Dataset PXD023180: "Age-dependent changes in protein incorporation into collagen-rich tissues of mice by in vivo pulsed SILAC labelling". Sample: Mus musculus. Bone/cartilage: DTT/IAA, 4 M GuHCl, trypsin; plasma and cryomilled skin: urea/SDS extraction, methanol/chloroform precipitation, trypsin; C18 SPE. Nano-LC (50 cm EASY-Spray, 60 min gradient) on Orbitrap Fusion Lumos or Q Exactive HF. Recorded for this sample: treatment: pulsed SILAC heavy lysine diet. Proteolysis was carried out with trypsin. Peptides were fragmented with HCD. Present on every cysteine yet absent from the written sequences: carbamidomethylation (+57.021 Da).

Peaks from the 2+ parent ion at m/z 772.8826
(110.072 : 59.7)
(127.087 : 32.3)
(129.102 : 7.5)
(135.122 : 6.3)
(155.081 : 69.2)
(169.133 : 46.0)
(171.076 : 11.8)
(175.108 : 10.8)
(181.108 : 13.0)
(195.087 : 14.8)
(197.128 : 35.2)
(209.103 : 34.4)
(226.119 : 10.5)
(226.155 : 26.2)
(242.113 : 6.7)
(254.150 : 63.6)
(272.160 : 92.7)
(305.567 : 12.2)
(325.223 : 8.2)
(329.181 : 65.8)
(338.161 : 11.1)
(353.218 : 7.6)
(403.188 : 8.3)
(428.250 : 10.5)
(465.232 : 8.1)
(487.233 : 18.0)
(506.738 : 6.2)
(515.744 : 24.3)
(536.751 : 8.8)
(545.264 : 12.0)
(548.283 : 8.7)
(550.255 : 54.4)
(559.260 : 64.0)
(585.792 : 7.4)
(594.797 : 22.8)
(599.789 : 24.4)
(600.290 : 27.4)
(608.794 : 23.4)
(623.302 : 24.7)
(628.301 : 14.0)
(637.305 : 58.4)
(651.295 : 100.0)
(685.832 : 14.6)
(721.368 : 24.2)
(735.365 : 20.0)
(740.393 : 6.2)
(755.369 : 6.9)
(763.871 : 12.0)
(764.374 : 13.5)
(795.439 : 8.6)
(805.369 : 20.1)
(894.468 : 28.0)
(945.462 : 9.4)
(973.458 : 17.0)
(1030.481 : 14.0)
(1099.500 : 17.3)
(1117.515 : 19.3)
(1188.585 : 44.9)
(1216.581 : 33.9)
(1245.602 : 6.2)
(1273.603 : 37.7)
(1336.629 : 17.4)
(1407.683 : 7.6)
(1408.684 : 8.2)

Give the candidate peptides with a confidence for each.
HGNRGEPGPAGSVGPVG
Confidence: almost certain

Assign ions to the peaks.
mz,ion
110.072,immonium H
127.087,PG-CO internal
155.081,PG internal
169.133,PV-CO internal
175.108,y2
195.087,b2
197.128,PV internal
226.119,GPA internal
254.150,y3-H2O
272.160,y3
329.181,y4
353.218,VGPV internal
403.188,b8++
428.250,y5
465.232,b4
487.233,b10++
506.738,b11-H2O++
515.744,b11++
550.255,b12-H2O++
559.260,b12++
599.789,b13-H2O++
600.290,b13-H2O++ M+1
608.794,b13++
623.302,a6
628.301,b14-H2O++
637.305,b14++
651.295,b6
685.832,b15++
735.365,b16++
740.393,y9
763.871,p-H2O++
764.374,p-NH3++
805.369,b8
894.468,y11
945.462,a10
973.458,b10
1030.481,b11
1099.500,b12-H2O
1117.515,b12
1188.585,a13
1216.581,b13
1245.602,a14
1273.603,b14

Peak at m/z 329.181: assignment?
m/z 329.181 is y4: the last 4 residues (GPVG), charge 1+.